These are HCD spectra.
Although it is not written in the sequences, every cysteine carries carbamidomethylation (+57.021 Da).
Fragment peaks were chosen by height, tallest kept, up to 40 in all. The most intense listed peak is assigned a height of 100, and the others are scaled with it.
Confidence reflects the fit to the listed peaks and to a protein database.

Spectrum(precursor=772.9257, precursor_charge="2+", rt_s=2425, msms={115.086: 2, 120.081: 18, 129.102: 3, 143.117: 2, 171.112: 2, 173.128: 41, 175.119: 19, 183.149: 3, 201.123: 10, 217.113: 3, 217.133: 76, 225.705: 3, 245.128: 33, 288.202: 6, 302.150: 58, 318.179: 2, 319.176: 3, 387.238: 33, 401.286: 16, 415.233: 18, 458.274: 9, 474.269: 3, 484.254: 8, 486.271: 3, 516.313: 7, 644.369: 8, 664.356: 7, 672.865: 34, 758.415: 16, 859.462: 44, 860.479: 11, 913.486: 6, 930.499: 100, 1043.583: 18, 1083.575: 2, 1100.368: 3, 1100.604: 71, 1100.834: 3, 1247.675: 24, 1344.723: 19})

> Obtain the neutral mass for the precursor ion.
From (m/z − 1.00728) × 2 we get 1543.837 Da.

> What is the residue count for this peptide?
Residues: 14.

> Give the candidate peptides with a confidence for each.
SLPFGIATNQDLIR (very high)

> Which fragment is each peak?
| m/z | ion |
|---|---|
| 930.499 | y8 |
| 217.133 | int. PF-28 |
| 1100.604 | y10 |
| 302.150 | int. PFG |
| 859.462 | y7 |
| 173.128 | a2 |
| 672.865 | y12^2 |
| 245.128 | int. PF |
| 1247.675 | y11 |
| 175.119 | y1 |
| 1344.723 | y12 |
| 1043.583 | y9 |
| 415.233 | int. LPFG |
| 120.081 | imm(F) |
| 401.286 | y3 |
| 758.415 | y6 |
| 201.123 | b2 |
| 484.254 | b5-18 |
| 644.369 | y5 |
| 664.356 | y12-17^2 |
| 516.313 | y4 |
| 288.202 | y2 |
| 486.271 | int. PFGIA |
| 318.179 | int. FGI |
| 1083.575 | y10-17 |
| 143.117 | int. GI-28 |
| 171.112 | int. GI |

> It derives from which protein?
Hemicentin-1 (HMCN1, Q96RW7), residues 5540 to 5553.